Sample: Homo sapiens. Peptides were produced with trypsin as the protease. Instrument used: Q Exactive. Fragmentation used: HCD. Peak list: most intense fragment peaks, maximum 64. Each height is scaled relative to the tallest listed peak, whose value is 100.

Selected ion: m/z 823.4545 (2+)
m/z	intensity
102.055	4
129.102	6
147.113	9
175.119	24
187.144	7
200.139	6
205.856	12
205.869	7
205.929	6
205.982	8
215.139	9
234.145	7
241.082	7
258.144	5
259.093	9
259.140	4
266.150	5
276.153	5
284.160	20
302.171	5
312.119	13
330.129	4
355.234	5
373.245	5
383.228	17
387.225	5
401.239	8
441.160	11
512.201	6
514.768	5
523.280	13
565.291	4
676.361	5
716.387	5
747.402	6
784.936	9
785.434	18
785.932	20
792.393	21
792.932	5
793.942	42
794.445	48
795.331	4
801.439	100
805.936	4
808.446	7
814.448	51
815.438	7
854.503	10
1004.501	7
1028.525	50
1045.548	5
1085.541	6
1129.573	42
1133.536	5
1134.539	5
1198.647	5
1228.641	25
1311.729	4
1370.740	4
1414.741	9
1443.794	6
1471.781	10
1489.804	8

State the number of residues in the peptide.
Residue count: 15.

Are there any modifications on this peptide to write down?
No, none to report.

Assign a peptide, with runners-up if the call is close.
LTSVVTPRPFGSQTR (0.99)

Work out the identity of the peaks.
y1: 175.119
a2: 187.144
b2: 215.139
y2-17: 259.140
b3-18: 284.160
b3: 302.171
a4: 373.245
b4-18: 383.228
internal TSVV: 387.225
b4: 401.239
y9-17^2: 514.768
y9^2: 523.280
y10-17^2: 565.291
y13^2: 716.387
y7: 792.393
parent-18^2: 814.448
b8: 854.503
y9-17: 1028.525
y9: 1045.548
y10-17: 1129.573
y11-17: 1228.641
b13: 1370.740
y13-17: 1414.741
a14: 1443.794
b14: 1471.781

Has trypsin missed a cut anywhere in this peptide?
None present.

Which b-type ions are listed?
b2, b3, b4, b8, b13 and b14.